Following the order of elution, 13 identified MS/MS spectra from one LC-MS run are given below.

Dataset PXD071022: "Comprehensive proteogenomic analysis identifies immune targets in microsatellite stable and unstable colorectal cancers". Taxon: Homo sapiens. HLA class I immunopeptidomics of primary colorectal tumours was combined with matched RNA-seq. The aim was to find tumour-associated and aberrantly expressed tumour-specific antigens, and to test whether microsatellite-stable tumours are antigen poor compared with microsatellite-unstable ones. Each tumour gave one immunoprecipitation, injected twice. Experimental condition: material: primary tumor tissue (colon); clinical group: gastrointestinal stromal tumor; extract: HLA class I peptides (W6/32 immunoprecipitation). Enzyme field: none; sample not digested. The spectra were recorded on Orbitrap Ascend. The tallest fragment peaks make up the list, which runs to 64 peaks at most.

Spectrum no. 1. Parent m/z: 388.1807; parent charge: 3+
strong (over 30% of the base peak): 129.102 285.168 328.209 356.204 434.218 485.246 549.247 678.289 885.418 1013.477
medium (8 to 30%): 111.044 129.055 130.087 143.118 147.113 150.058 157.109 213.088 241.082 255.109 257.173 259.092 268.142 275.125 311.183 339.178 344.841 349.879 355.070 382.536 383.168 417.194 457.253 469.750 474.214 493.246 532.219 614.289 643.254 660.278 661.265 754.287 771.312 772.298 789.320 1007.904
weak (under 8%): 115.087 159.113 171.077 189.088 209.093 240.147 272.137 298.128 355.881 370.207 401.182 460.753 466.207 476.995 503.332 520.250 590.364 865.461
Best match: RQAEEDRQM
Estimated probability: 99%
Peak labels: y1 = 150.06, y3 = 434.22, y4 = 549.25, y4^2+ = 275.13, y5 = 678.29, b2 = 285.17, b3 = 356.20, b4 = 485.25, b5 = 614.29, b7 = 885.42, b8 = 1013.48, y3-NH3 = 417.19, y4-NH3 = 532.22, y5-H2O = 660.28, y5-NH3 = 661.27, y6-H2O = 789.32, b2-NH3 = 268.14, b3-NH3 = 339.18, a2 = 257.17, a3 = 328.21, a4 = 457.25, internal EE-H2O = 241.08, internal EE = 259.09, internal DR = 272.14, internal EDR-H2O = 383.17, internal EDR = 401.18

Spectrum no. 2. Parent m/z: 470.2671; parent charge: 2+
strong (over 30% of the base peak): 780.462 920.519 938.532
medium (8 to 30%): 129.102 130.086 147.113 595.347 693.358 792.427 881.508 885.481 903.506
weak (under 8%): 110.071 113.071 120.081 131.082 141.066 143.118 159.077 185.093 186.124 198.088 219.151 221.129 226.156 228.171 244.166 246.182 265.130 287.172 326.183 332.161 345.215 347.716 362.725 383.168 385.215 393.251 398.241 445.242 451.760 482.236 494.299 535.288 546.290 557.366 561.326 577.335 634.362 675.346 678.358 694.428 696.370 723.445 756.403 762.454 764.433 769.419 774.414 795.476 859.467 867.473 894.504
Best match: GSTHVLTPK
Estimated probability: 90%
Peak labels: y1 = 147.11, y2 = 244.17, y3 = 345.22, y5 = 557.37, y6 = 694.43, y6^2+ = 347.72, y7 = 795.48, y7^2+ = 398.24, b4 = 383.17, b5 = 482.24, b7 = 696.37, y1-H2O = 129.10, y1-NH3 = 130.09, y2-H2O = 226.16, b7-H2O = 678.36, Imm-H = 110.07
Looks chimeric with: GTGKTTFVK (2+), giving b2 = 159.08, y2 = 246.18, y3 = 393.25, b5 = 445.24, y4 = 494.30, b6 = 546.29, y5 = 595.35, b7 = 693.36, y6 = 723.45, y7 = 780.46, b8 = 792.43, y8 = 881.51

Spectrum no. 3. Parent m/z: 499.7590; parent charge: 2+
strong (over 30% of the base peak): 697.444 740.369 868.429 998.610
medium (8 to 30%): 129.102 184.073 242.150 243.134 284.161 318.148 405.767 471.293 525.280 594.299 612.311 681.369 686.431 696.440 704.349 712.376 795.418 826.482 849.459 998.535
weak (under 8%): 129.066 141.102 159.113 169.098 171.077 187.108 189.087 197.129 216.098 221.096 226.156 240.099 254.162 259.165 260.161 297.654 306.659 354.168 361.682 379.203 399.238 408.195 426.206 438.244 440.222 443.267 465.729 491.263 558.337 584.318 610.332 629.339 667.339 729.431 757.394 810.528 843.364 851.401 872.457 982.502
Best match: KPQQQAPAM
Estimated probability: 90%
Peak labels: y2 = 221.10, y3 = 318.15, b2 = 226.16, b5 = 610.33, b6 = 681.37, b8 = 849.46

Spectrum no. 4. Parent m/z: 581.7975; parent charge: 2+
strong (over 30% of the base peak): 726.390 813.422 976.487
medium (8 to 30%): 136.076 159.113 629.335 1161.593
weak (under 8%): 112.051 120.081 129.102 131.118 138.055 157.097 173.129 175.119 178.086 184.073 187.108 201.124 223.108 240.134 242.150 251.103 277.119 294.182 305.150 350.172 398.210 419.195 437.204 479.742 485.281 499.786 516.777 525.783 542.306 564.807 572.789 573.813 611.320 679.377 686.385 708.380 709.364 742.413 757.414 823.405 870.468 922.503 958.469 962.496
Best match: SVYSPSGPVNR
Estimated probability: 99%
Peak labels: y1 = 175.12, y4 = 485.28, y5 = 542.31, y6 = 629.34, y7 = 726.39, y8 = 813.42, y9 = 976.49, b2 = 187.11, b3 = 350.17, b4 = 437.20, y7-H2O = 708.38, y7-NH3 = 709.36, y8-H2O^2+ = 398.21, y9-H2O = 958.47, y9-H2O^2+ = 479.74, b4-H2O = 419.20, a2 = 159.11, precursor-H2O^2+ = 572.79, internal YS-CO = 223.11, internal YS = 251.10, Imm-Y = 136.08
Looks chimeric with: IQDKGSIQKF (2+), giving b2 = 242.15, y2 = 294.18, y6 = 679.38, b7 = 742.41, b8 = 870.47, y8 = 922.50

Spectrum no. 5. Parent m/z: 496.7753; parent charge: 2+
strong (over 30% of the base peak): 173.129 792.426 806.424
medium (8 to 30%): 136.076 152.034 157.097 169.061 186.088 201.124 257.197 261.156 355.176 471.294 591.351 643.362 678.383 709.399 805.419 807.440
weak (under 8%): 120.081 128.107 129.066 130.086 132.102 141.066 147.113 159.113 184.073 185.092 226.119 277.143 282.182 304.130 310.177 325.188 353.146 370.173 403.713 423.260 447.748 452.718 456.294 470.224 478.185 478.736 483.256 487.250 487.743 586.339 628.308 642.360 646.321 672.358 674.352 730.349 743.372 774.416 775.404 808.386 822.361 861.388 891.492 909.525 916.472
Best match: TVNSPAIYK
Estimated probability: 99%
Peak labels: y1 = 147.11, y2 = 310.18, y3 = 423.26, y5 = 591.35, y6 = 678.38, y7 = 792.43, y8 = 891.49, b2 = 201.12, y1-NH3 = 130.09, y7-H2O = 774.42, y7-NH3 = 775.40, a2 = 173.13, internal SP-CO = 157.10, internal SP = 185.09, internal PAI = 282.18, internal NSPA = 370.17, Imm-Y = 136.08
Looks chimeric with: GQYGNPLNK (2+), giving b2 = 186.09, y2 = 261.16, y4 = 471.29, y6 = 642.36, b7 = 730.35, y7 = 805.42

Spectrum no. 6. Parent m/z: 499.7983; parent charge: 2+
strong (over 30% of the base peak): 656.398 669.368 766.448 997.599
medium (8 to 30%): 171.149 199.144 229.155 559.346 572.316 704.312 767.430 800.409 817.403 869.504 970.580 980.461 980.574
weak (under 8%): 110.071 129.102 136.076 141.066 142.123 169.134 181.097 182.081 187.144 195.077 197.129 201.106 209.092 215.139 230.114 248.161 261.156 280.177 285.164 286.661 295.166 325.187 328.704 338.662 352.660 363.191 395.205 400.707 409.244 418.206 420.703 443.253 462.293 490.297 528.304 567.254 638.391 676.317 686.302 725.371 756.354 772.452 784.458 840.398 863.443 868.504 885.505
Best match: LTQPPTITK
Estimated probability: 99%
Peak labels: y2 = 248.16, y4 = 462.29, y5 = 559.35, y5^2+ = 280.18, y6 = 656.40, y6^2+ = 328.70, y7 = 784.46, y8 = 885.51, y8^2+ = 443.25, b2 = 215.14, y1-H2O = 129.10, y6-H2O = 638.39, y7-H2O = 766.45, y7-NH3 = 767.43, b2-H2O = 197.13, b3-H2O = 325.19, a2 = 187.14, internal PPTI = 409.24

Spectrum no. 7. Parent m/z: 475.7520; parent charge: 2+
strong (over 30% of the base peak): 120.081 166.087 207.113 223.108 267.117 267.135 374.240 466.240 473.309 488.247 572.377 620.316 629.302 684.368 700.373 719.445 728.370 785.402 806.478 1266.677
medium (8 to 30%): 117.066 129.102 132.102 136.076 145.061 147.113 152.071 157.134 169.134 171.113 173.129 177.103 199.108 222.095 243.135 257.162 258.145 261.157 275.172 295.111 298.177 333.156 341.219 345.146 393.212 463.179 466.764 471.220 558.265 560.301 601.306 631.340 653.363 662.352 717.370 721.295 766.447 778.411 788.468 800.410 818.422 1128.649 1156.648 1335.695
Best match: KSSGQPVTF
Estimated probability: 90%
Peak labels: y1 = 166.09, y2 = 267.14, b5 = 488.25, b7 = 684.37, b8^2+ = 393.21, b2-NH3 = 199.11, b5-NH3 = 471.22, a3 = 275.17, internal PVT = 298.18, Imm-F = 120.08
Looks chimeric with: SGSFVVVQK (2+), giving b2 = 145.06, y1 = 147.11, y3 = 374.24, y4 = 473.31, y5 = 572.38, y6 = 719.45, y7 = 806.48

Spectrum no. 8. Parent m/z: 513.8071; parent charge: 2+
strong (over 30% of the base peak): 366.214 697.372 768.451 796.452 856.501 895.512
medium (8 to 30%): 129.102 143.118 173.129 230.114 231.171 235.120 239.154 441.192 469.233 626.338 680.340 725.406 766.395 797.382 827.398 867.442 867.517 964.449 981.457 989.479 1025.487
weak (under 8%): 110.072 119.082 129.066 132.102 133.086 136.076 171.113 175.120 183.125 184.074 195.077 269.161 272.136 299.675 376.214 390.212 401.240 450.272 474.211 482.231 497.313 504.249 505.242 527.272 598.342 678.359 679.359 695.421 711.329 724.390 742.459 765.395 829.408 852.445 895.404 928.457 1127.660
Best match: AVNQRQVVI
Estimated probability: 99%
Peak labels: y1 = 132.10, y2 = 231.17, y6 = 742.46, y7 = 856.50, b2 = 171.11, b6 = 697.37, b7 = 796.45, b8 = 895.51, b6-H2O = 679.36, b7-NH3^2+ = 390.21, a2 = 143.12, a7 = 768.45, a8 = 867.52, internal NQRQ = 527.27

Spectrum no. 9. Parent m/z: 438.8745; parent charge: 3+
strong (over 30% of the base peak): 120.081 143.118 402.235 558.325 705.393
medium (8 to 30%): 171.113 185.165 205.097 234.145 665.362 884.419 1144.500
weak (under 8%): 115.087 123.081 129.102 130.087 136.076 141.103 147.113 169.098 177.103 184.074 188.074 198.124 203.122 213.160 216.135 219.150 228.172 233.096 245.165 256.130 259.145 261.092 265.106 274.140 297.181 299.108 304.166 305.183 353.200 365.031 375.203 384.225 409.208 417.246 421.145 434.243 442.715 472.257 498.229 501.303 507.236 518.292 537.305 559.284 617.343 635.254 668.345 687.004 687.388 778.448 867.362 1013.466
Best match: AVMESEMKFDK
Estimated probability: 99%
Peak labels: y1 = 147.11, y3 = 409.21, y4 = 537.31, y5 = 668.35, y7 = 884.42, y7^2+ = 442.72, y8 = 1013.47, y8^2+ = 507.24, y9 = 1144.50, b2 = 171.11, y1-H2O = 129.10, y1-NH3 = 130.09, y8-H2O^2+ = 498.23, a2 = 143.12, Imm-F = 120.08
Looks chimeric with: AVFGVPASK (2+), giving y2 = 234.15, y3 = 305.18, b4 = 375.20, y4 = 402.24, y5 = 501.30, y6 = 558.33, y7 = 705.39

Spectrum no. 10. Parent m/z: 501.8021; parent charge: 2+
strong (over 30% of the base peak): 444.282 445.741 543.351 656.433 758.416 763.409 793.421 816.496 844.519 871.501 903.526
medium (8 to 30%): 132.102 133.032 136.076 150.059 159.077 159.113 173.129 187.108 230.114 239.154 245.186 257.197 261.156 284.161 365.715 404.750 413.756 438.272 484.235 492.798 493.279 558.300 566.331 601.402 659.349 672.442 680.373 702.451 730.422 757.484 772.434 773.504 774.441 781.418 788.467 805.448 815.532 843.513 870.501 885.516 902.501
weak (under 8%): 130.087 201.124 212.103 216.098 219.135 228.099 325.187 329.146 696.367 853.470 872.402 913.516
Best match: VSNTRTVLL
Estimated probability: 99%
Peak labels: y1 = 132.10, y2 = 245.19, y5 = 601.40, y6 = 702.45, y7 = 816.50, y8 = 903.53, b2 = 187.11, b5 = 558.30, b6 = 659.35, b7 = 758.42, b8 = 871.50, y8-H2O = 885.52, a2 = 159.11, a7 = 730.42, precursor-H2O^2+ = 492.80

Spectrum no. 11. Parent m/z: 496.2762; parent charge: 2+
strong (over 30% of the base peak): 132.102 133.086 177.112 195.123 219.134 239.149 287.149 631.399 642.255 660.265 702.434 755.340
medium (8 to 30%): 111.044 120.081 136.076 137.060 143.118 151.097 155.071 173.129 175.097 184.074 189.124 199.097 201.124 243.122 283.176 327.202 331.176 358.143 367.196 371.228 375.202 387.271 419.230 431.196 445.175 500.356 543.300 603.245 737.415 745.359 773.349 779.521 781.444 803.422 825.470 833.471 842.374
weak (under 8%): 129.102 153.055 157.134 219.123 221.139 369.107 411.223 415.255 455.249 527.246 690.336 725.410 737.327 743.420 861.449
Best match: GTMAMLVIR
Estimated probability: 90%
Peak labels: y3 = 387.27, y4 = 500.36, y5 = 631.40, y6 = 702.43, y7 = 833.47

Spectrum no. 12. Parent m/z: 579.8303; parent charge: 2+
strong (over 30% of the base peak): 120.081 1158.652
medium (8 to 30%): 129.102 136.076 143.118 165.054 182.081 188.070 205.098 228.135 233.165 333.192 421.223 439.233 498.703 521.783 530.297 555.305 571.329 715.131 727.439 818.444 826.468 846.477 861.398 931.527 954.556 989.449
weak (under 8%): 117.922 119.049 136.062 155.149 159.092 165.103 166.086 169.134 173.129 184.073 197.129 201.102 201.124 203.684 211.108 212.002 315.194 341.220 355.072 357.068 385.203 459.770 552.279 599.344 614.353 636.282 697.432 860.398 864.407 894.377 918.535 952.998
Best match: VQLKDLEKW
Estimated probability: 99%
Peak labels: y1 = 205.10, y2 = 333.19, y6 = 818.44, y7 = 931.53, y8^2+ = 530.30, b2 = 228.14, b3 = 341.22, b6 = 697.43, b7 = 826.47, b8 = 954.56, y8-NH3^2+ = 521.78, b2-NH3 = 211.11, precursor = 1158.65, Imm-W = 159.09

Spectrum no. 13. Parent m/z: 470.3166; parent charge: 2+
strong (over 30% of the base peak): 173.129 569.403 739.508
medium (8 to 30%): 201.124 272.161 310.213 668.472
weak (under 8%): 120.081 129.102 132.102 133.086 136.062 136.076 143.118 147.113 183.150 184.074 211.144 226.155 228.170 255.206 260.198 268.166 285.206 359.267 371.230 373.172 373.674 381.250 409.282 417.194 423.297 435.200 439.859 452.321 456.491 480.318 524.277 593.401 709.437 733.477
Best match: SIAVPIVLK
Estimated probability: 99%
Peak labels: y1 = 147.11, y2 = 260.20, y3 = 359.27, y5 = 569.40, y5^2+ = 285.21, y6 = 668.47, y7 = 739.51, b2 = 201.12, b3 = 272.16, b4 = 371.23, y1-H2O = 129.10, a2 = 173.13, internal PI-CO = 183.15, internal PI = 211.14, internal AVP = 268.17, internal VPI = 310.21, internal IAVP = 381.25, internal VPIV = 409.28, internal PIVL = 423.30